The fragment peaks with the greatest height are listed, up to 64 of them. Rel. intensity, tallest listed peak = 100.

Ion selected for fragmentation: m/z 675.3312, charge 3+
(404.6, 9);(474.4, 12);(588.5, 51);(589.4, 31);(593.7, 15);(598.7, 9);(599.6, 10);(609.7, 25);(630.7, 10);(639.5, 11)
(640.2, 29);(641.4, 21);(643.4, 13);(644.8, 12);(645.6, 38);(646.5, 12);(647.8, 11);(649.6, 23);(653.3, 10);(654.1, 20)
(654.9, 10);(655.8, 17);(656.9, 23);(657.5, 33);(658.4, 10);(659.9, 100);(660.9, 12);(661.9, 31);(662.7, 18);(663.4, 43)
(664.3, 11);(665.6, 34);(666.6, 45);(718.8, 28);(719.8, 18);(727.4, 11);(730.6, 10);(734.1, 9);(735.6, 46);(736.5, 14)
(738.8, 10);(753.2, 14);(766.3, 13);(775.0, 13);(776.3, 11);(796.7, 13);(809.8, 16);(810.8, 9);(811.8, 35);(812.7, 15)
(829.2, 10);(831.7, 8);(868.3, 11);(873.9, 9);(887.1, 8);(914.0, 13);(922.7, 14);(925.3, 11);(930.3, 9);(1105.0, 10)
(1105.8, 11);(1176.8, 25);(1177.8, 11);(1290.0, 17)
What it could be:
* [Gln->pyro-Glu]-QKPYEEAFEALFNALDR (prob. 99%)
Modified residues: cyclisation to pyroglutamate on the N-terminus | Mass error: +1.5 ppm | Intensity explained: 24% | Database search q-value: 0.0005
Peak identities: y4 474.4, y5 588.5, y10++ 598.7, b11++ 645.6, y6 735.6, y6 isotope 736.5, b14++ 811.8, y7-NH3 831.7, b15++ 868.3, b9 1105.8, b10 1176.8, b10 isotope 1177.8, b11 1290.0

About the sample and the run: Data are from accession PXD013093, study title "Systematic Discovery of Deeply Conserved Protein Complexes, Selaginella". The sample originates from Selaginella moellendorffii. Sample conditions: run type: fraction series; material: green tissue; extract: native protein extract, size exclusion chromatography; fraction: SEC fraction 23. Proteolysis: trypsin. Acquired on Orbitrap Fusion Lumos. Expect fragment mass errors of up to 0.5 m/z.